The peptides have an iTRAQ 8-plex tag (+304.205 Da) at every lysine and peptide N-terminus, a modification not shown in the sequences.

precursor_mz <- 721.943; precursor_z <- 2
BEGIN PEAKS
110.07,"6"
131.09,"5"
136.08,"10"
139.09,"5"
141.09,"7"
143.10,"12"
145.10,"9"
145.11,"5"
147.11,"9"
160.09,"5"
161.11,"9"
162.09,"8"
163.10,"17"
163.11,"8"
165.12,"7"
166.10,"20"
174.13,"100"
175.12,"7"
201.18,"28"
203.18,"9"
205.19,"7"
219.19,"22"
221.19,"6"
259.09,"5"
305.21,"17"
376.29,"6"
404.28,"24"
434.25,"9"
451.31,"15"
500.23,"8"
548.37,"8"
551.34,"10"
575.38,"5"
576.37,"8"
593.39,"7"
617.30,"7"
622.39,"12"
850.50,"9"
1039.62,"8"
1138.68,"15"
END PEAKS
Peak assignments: none made
Sequence: no reliable match
Observed mass: 1441.871 Da

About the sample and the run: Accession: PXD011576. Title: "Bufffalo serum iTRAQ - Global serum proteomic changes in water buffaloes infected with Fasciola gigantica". Sample species: Bos taurus. Serum depleted of abundant proteins (ProteoMiner), trypsin digested, iTRAQ 8-plex labelled, pooled, high-pH reversed-phase fractionated; nanoLC C18 on Orbitrap Fusion Lumos, positive DDA. The peptides come from proteins digested with trypsin. MS2 fragmentation method: HCD.